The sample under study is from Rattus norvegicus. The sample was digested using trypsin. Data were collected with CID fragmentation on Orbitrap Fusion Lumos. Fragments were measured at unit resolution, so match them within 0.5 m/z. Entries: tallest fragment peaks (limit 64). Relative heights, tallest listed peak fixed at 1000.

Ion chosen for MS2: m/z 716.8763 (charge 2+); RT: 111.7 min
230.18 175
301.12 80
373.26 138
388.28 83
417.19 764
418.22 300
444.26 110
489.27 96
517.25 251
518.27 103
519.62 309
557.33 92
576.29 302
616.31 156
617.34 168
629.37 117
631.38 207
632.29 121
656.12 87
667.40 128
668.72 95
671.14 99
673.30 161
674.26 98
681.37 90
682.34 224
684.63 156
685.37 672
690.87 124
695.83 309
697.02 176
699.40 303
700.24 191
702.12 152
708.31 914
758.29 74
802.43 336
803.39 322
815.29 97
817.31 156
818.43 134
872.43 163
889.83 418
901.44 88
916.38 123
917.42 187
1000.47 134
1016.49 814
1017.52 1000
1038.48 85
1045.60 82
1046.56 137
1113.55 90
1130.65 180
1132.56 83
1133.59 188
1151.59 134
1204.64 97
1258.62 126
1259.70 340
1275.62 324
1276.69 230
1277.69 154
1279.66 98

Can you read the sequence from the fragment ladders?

Precursor (2+) at m/z 716.8763: neutral mass 1431.738 Da.

Starting from water plus a proton (19.018), the y series reads from the C-terminus:
y ion 417.19: +398.17 = an open gap
y ion 631.38: +214.19 = a gap consistent with D + V, or L/I + T
y ion 817.31: +185.93 = a gap consistent with W, or A + D, or E + G, or S + V
y ion 916.38: +99.07 = V
y ion 1045.60: +129.22 = E
y ion 1132.56: +86.96 = S
MH+ exceeds the last y ion by 300.19, corresponding to A with the terminal +229.16

The b-ion series, read from the N-terminus, with a start of 1.007 (one proton):
b1 301.12: +300.11 = A with the terminal +229.16
b2 388.28: +87.16 = S
b3 517.25: +128.97 = E
b4 616.31: +99.06 = V
b5 673.30: +56.99 = G
b6 802.43: +129.13 = E
b7 901.44: +99.01 = V
b8 1016.49: +115.05 = D
b10 1258.62: +242.13 = a gap consistent with E + L/I, or N + Q
Last b -> MH+ - H2O (whole peptide): 156.11 = R

The steps fix [TMT6plex]-ASEVGEVD[gap 242.13]R, where a mass stands for residues that they leave open.

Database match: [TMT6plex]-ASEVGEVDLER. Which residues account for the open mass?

Gap 242.13 -> LE (242.127)
Peptide mass: 1431.741 Da (calculated).

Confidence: 0.99
Peak identities: p-18^2 = 708.31; b8 = 1016.49; y3 = 417.19; b6 = 802.43; y3 13C = 418.22; b3 = 517.25; y5 = 631.38; b5 = 673.30; b4 = 616.31; y7 = 817.31; b10 = 1258.62; y8 = 916.38; b3 13C = 518.27; a3 = 489.27; b7 = 901.44; y10 = 1132.56; b2 = 388.28; y9 = 1045.60; b1 = 301.12